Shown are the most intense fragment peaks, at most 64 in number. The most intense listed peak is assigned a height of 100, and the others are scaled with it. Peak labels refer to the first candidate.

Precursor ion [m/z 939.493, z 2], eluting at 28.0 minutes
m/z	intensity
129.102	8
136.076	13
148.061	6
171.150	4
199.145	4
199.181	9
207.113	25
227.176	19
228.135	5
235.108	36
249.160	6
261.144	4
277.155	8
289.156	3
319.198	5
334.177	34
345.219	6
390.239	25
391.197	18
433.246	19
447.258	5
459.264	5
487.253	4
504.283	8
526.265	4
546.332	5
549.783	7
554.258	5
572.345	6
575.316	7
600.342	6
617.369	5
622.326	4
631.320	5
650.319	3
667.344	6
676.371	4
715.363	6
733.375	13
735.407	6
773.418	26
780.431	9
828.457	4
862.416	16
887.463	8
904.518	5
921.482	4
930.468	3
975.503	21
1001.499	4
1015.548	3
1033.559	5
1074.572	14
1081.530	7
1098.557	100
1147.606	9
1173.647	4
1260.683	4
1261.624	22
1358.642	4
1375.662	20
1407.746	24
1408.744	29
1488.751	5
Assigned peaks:
y1-H2O 129.102
imm Y 136.076
a2 199.181
b2 227.176
int(LN) 228.135
int(LY-CO) 249.160
int(LY) 277.155
y3 319.198
b3 390.239
int(YLN) 391.197
y4 447.258
int(LYLN) 504.283
int(PTGAQA) 526.265
y11++ 549.783
y6 575.316
b5-NH3 600.342
b5 617.369
y12++ 631.320
y7 676.371
y8 773.418
b6 780.431
y9 887.463
y10 1001.499
y11-NH3 1081.530
y11 1098.557
y12 1261.624
y13-NH3 1358.642
y13 1375.662
y14 1488.751
Proposed peptide: ILYLNYPNNPTGAQATK
Confidence: 50%
Close rivals: IIYLNYPNNPTGAQATK (50%)
Measured neutral mass: 1876.971 Da

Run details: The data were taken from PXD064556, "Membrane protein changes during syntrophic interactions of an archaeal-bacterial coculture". Organisms in this study: Nitratidesulfovibrio vulgaris str. Hildenborough and Methanococcus maripaludis S2. Sample conditions: treatment: monoculture; material: whole cells; medium: CCMA medium, anaerobic, 37 °C; time: stationary phase. Proteins were subjected to digestion with trypsin. Data were collected with HCD fragmentation on Orbitrap Exploris 480.